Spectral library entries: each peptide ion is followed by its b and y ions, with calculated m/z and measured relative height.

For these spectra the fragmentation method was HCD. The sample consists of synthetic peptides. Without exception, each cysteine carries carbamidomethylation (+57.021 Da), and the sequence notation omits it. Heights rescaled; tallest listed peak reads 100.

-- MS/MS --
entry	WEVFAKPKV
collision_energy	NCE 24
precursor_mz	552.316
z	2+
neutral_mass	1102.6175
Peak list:
1. 118.086 : 3 "y1"
2. 246.181 : 2 "y2"
3. 316.129 : 79 "b2"
4. 343.234 : 14 "y3"
5. 394.755 : 7 "y7^2"
6. 415.198 : 21 "b3"
7. 459.276 : 4 "y8^2"
8. 471.329 : 7 "y4"
9. 493.777 : 10 "b8^2"
10. 542.366 : 18 "y5"
11. 562.266 : 4 "b4"
12. 633.303 : 5 "b5"
13. 689.434 : 52 "y6"
14. 761.398 : 2 "b6"
15. 788.503 : 100 "y7"
16. 858.451 : 2 "b7"
17. 917.545 : 19 "y8"

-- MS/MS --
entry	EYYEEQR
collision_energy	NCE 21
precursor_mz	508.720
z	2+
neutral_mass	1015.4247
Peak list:
1. 175.119 : 17 "y1"
2. 281.135 : 1 "y4^2"
3. 293.113 : 52 "b2"
4. 303.178 : 40 "y2"
5. 362.667 : 97 "y5^2"
6. 432.220 : 88 "y3"
7. 444.198 : 8 "y6^2"
8. 456.177 : 3 "b3"
9. 561.263 : 100 "y4"
10. 585.219 : 1 "b4"
11. 714.262 : 1 "b5"
12. 724.326 : 82 "y5"
13. 842.320 : 1 "b6"
14. 887.389 : 2 "y6"

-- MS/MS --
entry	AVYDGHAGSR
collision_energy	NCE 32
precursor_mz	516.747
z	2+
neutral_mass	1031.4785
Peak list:
1. 171.113 : 21 "b2"
2. 175.119 : 24 "y1"
3. 264.138 : 11 "y5^2"
4. 292.649 : 18 "y6^2"
5. 319.172 : 13 "y3"
6. 350.162 : 15 "y7^2"
7. 390.210 : 26 "y4"
8. 431.694 : 65 "y8^2"
9. 481.228 : 11 "y9^2"
10. 527.268 : 8 "y5"
11. 584.290 : 51 "y6"
12. 699.317 : 53 "y7"
13. 858.374 : 8 "b9"
14. 862.380 : 100 "y8"

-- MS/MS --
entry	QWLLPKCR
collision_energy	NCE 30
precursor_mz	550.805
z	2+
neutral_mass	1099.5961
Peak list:
1. 175.119 : 35 "y1"
2. 280.652 : 8 "y4^2"
3. 315.145 : 12 "b2"
4. 337.194 : 4 "y5^2"
5. 428.229 : 15 "b3"
6. 463.245 : 4 "y3"
7. 486.776 : 5 "y7^2"
8. 560.297 : 100 "y4"
9. 673.381 : 36 "y5"
10. 786.465 : 45 "y6"

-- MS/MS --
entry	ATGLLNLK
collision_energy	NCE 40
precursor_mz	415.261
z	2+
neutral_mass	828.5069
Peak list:
1. 147.113 : 95 "y1"
2. 173.092 : 59 "b2"
3. 244.166 : 17 "y4^2"
4. 260.197 : 82 "y2"
5. 329.218 : 8 "y6^2"
6. 374.240 : 94 "y3"
7. 487.324 : 100 "y4"
8. 600.408 : 33 "y5"
9. 657.429 : 83 "y6"
10. 758.477 : 12 "y7"

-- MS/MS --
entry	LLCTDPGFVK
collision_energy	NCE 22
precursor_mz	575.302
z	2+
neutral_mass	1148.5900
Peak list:
1. 147.113 : 4 "y1"
2. 227.175 : 64 "b2"
3. 246.181 : 4 "y2"
4. 274.166 : 1 "y5^2"
5. 387.206 : 27 "b3"
6. 393.250 : 1 "y3"
7. 450.271 : 1 "y4"
8. 462.218 : 100 "y8^2"
9. 488.254 : 2 "b4"
10. 518.760 : 29 "y9^2"
11. 547.324 : 46 "y5"
12. 603.281 : 15 "b5"
13. 662.351 : 10 "y6"
14. 757.355 : 1 "b7"
15. 763.398 : 33 "y7"
16. 904.423 : 3 "b8"
17. 923.429 : 94 "y8"
18. 1003.492 : 2 "b9"
19. 1036.513 : 4 "y9"

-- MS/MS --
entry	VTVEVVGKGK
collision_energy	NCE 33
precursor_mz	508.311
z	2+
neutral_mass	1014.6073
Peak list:
1. 147.113 : 6 "y1"
2. 201.123 : 72 "b2"
3. 204.134 : 13 "y2"
4. 294.197 : 3 "y6^2"
5. 300.192 : 2 "b3"
6. 332.229 : 9 "y3"
7. 358.719 : 5 "y7^2"
8. 389.251 : 47 "y4"
9. 408.253 : 22 "y8^2"
10. 429.234 : 20 "b4"
11. 458.777 : 27 "y9^2"
12. 488.319 : 57 "y5"
13. 528.303 : 5 "b5"
14. 587.388 : 68 "y6"
15. 716.430 : 100 "y7"
16. 815.499 : 87 "y8"
17. 916.546 : 39 "y9"

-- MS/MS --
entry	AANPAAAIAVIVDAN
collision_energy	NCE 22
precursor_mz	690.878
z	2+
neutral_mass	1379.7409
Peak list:
1. 133.061 : 44 "y1"
2. 143.081 : 4 "b2"
3. 204.098 : 29 "y2"
4. 257.124 : 18 "b3"
5. 319.125 : 38 "y3"
6. 354.177 : 5 "b4"
7. 418.193 : 50 "y4"
8. 425.214 : 18 "b5"
9. 496.251 : 34 "b6"
10. 531.277 : 89 "y5"
11. 567.289 : 58 "b7"
12. 630.346 : 23 "y6"
13. 680.373 : 100 "b8"
14. 701.383 : 78 "y7"
15. 751.410 : 37 "b9"
16. 814.467 : 32 "y8"
17. 850.478 : 84 "b10"
18. 885.504 : 14 "y9"
19. 956.541 : 5 "y10"
20. 963.562 : 41 "b11"
21. 1062.631 : 19 "b12"
22. 1124.631 : 13 "y12"
23. 1177.658 : 9 "b13"
24. 1248.695 : 9 "b14"

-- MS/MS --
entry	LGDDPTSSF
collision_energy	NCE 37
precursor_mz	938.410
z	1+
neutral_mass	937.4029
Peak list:
1. 166.086 : 23 "y1"
2. 171.113 : 100 "b2"
3. 253.118 : 37 "y2"
4. 286.140 : 73 "b3"
5. 340.150 : 12 "y3"
6. 401.167 : 80 "b4"
7. 441.198 : 9 "y4"
8. 498.219 : 11 "b5"
9. 538.251 : 42 "y5"
10. 599.267 : 8 "b6"
11. 686.299 : 5 "b7"

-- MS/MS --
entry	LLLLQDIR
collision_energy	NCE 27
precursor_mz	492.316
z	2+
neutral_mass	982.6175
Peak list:
1. 175.119 : 3 "y1"
2. 227.175 : 64 "b2"
3. 266.148 : 1 "y4^2"
4. 288.203 : 24 "y2"
5. 322.690 : 2 "y5^2"
6. 340.259 : 17 "b3"
7. 379.232 : 9 "y6^2"
8. 403.230 : 6 "y3"
9. 435.774 : 3 "y7^2"
10. 453.344 : 2 "b4"
11. 531.289 : 35 "y4"
12. 581.402 : 1 "b5"
13. 644.373 : 50 "y5"
14. 696.429 : 1 "b6"
15. 757.457 : 100 "y6"
16. 870.541 : 10 "y7"

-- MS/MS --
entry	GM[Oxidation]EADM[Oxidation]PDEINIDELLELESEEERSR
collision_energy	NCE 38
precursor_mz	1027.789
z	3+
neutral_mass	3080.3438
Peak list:
1. 175.119 : 100 "y1"
2. 205.064 : 54 "b2"
3. 209.630 : 3 "y3^2"
4. 262.151 : 13 "y2"
5. 274.151 : 5 "y4^2"
6. 334.107 : 46 "b3"
7. 405.144 : 8 "b4"
8. 418.252 : 16 "y3"
9. 446.710 : 13 "y7^2"
10. 511.231 : 3 "y8^2"
11. 520.171 : 8 "b5"
12. 547.295 : 14 "y4"
13. 567.773 : 20 "y9^2"
14. 632.294 : 12 "y10^2"
15. 676.337 : 11 "y5"
16. 688.836 : 17 "y11^2"
17. 745.378 : 18 "y12^2"
18. 809.900 : 59 "y13^2"
19. 867.413 : 17 "y14^2"
20. 892.412 : 20 "y7"
21. 923.955 : 8 "y15^2"
22. 980.977 : 21 "y16^2"
23. 1021.454 : 11 "y8"
24. 1037.519 : 29 "y17^2"
25. 1102.040 : 46 "y18^2"
26. 1134.539 : 21 "y9"
27. 1159.553 : 13 "y19^2"
28. 1208.080 : 75 "y20^2"
29. 1263.581 : 17 "y10"
30. 1281.597 : 18 "y21^2"
31. 1376.665 : 12 "y11"
32. 1618.792 : 6 "y13"